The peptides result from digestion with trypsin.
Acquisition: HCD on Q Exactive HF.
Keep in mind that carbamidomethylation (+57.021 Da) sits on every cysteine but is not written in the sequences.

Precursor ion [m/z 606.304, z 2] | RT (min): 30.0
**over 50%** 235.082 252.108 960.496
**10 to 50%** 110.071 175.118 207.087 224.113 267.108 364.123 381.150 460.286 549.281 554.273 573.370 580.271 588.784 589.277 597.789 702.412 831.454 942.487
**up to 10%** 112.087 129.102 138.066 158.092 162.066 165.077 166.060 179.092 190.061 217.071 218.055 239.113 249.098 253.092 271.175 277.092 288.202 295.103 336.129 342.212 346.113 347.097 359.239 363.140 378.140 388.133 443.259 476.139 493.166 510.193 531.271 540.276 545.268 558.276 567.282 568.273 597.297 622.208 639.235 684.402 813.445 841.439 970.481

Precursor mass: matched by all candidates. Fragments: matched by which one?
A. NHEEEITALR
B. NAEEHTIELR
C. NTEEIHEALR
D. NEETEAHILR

A = NHEEEITALR.

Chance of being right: 0.99
Annotation: 252.108 b2, 235.082 b2-NH3, 960.496 y8, 831.454 y7, 110.071 Imm-H, 549.281 y9++, 175.118 y1, 597.789 precursor-NH3++, 573.370 y5, 702.412 y6, 381.150 b3, 460.286 y4, 364.123 b3-NH3, 224.113 a2, 942.487 y8-H2O, 267.108 HE internal, 359.239 y3, 363.140 b3-H2O, 271.175 y2-NH3, 813.445 y7-H2O, 493.166 b4-NH3, 622.208 b5-NH3, 158.092 y1-NH3, 510.193 b4, 288.202 y2, 639.235 b5, 249.098 HE-H2O internal, 239.113 HE-CO internal, 540.276 y9-H2O++, 342.212 y3-NH3, 443.259 y4-NH3, 597.297 precursor-H2O++, 684.402 y6-H2O, 388.133 EEE internal, 112.087 Imm-R-NH3